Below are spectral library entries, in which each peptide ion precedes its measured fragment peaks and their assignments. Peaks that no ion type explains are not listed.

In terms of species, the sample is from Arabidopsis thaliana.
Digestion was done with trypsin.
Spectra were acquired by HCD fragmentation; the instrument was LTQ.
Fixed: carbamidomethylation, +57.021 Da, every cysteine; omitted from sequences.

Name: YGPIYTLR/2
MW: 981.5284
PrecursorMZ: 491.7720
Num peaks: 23
127.086 12 internal GP-CO
136.075 83 immonium Y
155.080 20 internal GP
158.092 6 y1-NH3
175.119 30 y1
183.148 59 internal PI-CO
187.144 5 internal TL-CO
193.096 16 a2
197.128 12 internal TL-H2O
211.143 16 internal PI
215.138 12 internal TL
221.091 11 b2
268.165 5 internal GPI
271.175 5 y2-NH3
288.202 6 y2
318.143 5 b3
381.727 26 y6 2+
389.249 18 y3
534.295 4 y4-H2O
552.311 100 y4
665.395 43 y5
762.447 27 y6
819.467 37 y7
Estimated probability: 99%

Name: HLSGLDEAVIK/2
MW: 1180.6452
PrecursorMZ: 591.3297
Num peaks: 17
129.102 100 y1-H2O
130.086 36 y1-NH3
147.112 55 y1
223.154 83 a2
242.185 10 y2-H2O
251.149 84 b2
258.144 9 internal LSG
260.196 26 y2
430.302 10 y4
559.340 9 y5
623.314 10 b6
752.355 19 b7
823.392 34 b8
904.443 8 b9-H2O
922.460 30 b9
931.506 57 y9
1044.592 19 y10
Estimated probability: 99%

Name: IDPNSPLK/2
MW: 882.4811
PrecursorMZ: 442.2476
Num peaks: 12
129.102 100 y1-H2O
130.086 52 y1-NH3
147.112 65 y1
201.123 27 a2
229.117 17 b2
260.196 9 y2
299.135 7 internal PNS
328.192 23 y6 2+
357.250 17 y3
558.324 9 y5
655.377 48 y6
770.403 8 y7
Estimated probability: 99%

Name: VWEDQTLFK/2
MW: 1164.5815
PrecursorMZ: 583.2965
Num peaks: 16
120.080 100 immonium F
129.102 95 y1-H2O
130.086 34 y1-NH3
147.112 48 y1
159.091 62 immonium W
258.161 46 a2
286.154 27 b2
294.180 28 y2
407.261 14 y3
474.182 13 internal EDQT
525.245 14 y8-NH3 2+
636.366 14 y5
751.398 22 y6
862.425 15 y7-H2O
880.435 67 y7
1066.522 25 y8
Estimated probability: 99%

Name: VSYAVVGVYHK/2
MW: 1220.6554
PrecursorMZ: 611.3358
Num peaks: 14
129.102 42 y1-H2O
130.085 13 y1-NH3
136.075 44 immonium Y
147.112 21 y1
159.112 17 a2
187.107 11 b2
266.160 100 y2-H2O
284.169 11 y2
332.161 12 b3-H2O
421.208 12 b4
603.328 17 y5
702.390 21 y6
801.452 10 y7
872.496 13 y8
Estimated probability: 99%

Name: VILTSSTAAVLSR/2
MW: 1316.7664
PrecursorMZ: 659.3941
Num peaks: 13
175.119 36 y1
185.164 100 a2
213.159 89 b2
242.149 17 internal AAV
326.242 12 b3
375.231 11 y3
545.335 13 y5
616.376 18 y6
717.428 19 y7
804.453 37 y8
891.486 69 y9
992.531 89 y10
1105.615 81 y11
Estimated probability: 90%